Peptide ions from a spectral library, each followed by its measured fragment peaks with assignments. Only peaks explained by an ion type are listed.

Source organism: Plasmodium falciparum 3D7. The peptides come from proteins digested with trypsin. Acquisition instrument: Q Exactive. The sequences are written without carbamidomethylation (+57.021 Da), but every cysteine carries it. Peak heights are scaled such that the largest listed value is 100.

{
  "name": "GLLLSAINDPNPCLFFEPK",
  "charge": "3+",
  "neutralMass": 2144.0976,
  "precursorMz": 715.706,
  "msms": [[120.080, 5, "immonium F"], [129.103, 3, "y1-H2O+"], [130.087, 1, "y1-NH3+"], [143.118, 11, "a2+"], [147.113, 2, "y1+"], [157.134, 1, "int(AI-CO)"], [159.077, 1, "int(SA)"], [171.113, 13, "b2+"], [185.129, 1, "int(AI)"], [199.180, 7, "int(LL-CO)"], [212.103, 19, "int(PN)"], [226.155, 5, "y2-H2O+"], [227.139, 2, "y2-NH3+"], [227.176, 4, "int(LL)"], [230.076, 2, "int(ND)"], [230.096, 3, "int(PC-CO)"], [244.166, 37, "y2+"], [254.149, 6, "int(LSA-H2O)"], [258.091, 9, "int(PC)"], [272.160, 3, "int(LSA)"], [284.197, 38, "b3+"], [343.161, 8, "int(IND)"], [355.198, 8, "y3-H2O+"], [371.175, 5, "int(PCL)"], [373.206, 3, "y3+"], [518.240, 4, "int(PCLF)"], [520.271, 7, "y4+"], [537.343, 3, "b6-H2O+"], [555.357, 4, "b6+"], [624.801, 4, "y10++"], [667.343, 20, "y5+"], [780.433, 13, "y6+"], [794.347, 6, "int(PCLFFE)"], [940.457, 13, "y7+"], [1037.515, 100, "y8+"], [1248.606, 7, "y10+"]]
}
Confidence in the match: 99%

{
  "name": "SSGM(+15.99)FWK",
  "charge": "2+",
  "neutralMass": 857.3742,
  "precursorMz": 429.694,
  "msms": [[120.079, 10, "immonium F"], [129.102, 24, "y1-H2O+"], [130.086, 27, "y1-NH3+"], [147.076, 56, "a2+"], [147.113, 43, "y1+"], [157.062, 5, "b2-H2O+"], [159.092, 16, "immonium W"], [175.072, 36, "b2+"], [214.082, 7, "b3-H2O+"], [232.092, 3, "b3+"], [292.096, 4, "int(SGM(+15.99))"], [316.165, 5, "y2-NH3+"], [333.193, 42, "y2+"], [352.132, 12, "int(GM(+15.99)F)"], [480.261, 41, "y3+"], [620.320, 100, "y5-CH4SO+"], [627.295, 16, "y4+"], [684.315, 87, "y5+"], [707.352, 46, "y6-CH4SO+"], [771.345, 35, "y6+"]]
}
Confidence in the match: 99%